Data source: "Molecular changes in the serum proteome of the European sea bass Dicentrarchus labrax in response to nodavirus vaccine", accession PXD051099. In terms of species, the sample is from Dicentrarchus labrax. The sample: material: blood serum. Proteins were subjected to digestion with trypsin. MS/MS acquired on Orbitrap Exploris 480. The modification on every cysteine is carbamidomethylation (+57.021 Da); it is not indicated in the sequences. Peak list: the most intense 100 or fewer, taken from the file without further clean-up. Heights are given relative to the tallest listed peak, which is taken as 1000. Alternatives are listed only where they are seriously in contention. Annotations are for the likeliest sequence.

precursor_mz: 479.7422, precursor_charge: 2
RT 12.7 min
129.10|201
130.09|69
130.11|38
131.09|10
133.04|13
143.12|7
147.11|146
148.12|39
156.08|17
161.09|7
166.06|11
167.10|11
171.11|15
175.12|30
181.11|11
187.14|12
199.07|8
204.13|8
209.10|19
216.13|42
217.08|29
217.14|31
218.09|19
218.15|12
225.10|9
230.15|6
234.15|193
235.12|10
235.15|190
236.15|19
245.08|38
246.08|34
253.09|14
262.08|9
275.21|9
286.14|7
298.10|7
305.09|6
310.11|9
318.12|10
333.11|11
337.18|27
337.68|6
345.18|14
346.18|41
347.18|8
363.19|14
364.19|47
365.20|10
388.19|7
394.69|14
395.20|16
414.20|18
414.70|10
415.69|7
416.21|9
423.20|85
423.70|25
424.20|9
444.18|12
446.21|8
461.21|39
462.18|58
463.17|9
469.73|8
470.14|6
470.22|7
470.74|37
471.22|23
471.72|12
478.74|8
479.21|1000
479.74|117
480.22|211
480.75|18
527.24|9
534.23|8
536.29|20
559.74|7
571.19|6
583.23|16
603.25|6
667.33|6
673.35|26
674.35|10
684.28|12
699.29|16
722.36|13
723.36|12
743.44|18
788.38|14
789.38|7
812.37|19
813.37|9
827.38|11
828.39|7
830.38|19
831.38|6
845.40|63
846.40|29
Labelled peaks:
129.10  y1-18
130.09  y1-17
130.11  y1-18 isotope
131.09  y1-17 isotope
133.04  imm. C(cam)
143.12  a2
147.11  y1
148.12  y1 isotope
171.11  b2
275.21  y2
286.14  b3
310.11  GDH internal
337.18  y5^2+
337.68  y5^2+ isotope
394.69  y6^2+
395.20  a4
414.20  y7-18^2+
414.70  y7-18^2+ isotope
423.20  b4
424.20  b4 isotope
470.14  GDHC internal
470.74  precursor-18^2+
479.74  precursor^2+
527.24  HCTK internal
536.29  y4
583.23  b5
673.35  y5
674.35  y5 isotope
684.28  b6
788.38  y6
789.38  y6 isotope
812.37  b7
827.38  y7-18
828.39  y7-18 isotope
845.40  y7
846.40  y7 isotope
Best hit: IGDHCTKK
Probability: 99%
Other candidates: -
Modified residues: only the fixed ones; Elemental formula: C39H67N13O13S; Calculated mass: 957.4702 Da; Mass error: -0.4 ppm; Explained intensity: 31%; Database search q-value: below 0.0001; Protein match: Apolipoprotein M (apom, A0A8C4ENL3); Location: 85-92; Observed mass: 957.470 Da